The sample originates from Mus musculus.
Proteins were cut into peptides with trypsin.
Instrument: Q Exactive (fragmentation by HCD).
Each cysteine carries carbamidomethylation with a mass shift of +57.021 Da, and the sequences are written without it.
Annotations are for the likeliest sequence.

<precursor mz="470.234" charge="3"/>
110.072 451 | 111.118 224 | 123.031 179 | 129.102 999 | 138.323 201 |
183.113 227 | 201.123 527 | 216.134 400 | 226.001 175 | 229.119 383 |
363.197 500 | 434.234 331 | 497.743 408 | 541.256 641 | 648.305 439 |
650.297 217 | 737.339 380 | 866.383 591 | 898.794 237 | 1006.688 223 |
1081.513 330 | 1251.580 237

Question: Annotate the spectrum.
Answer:
m/z 201.123: a2
m/z 216.134: int. SK
m/z 229.119: b2
m/z 363.197: y3
m/z 434.234: y4
m/z 497.743: y9²⁺
m/z 541.256: y10²⁺
m/z 648.305: y12²⁺
m/z 737.339: y7
m/z 866.383: y8
m/z 1081.513: y10

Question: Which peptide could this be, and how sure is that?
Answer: LDVSKEDSTASTR
Match confidence: confident
Runners-up: n/a

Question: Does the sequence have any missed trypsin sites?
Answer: 1 left uncut: after K5.

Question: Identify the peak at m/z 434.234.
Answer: m/z 434.234 corresponds to y4, i.e. the last 4 residues (ASTR), charge 1+.

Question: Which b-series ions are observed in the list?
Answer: b2.

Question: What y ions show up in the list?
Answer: y3, y4, y7, y8, y9, y10 and y12.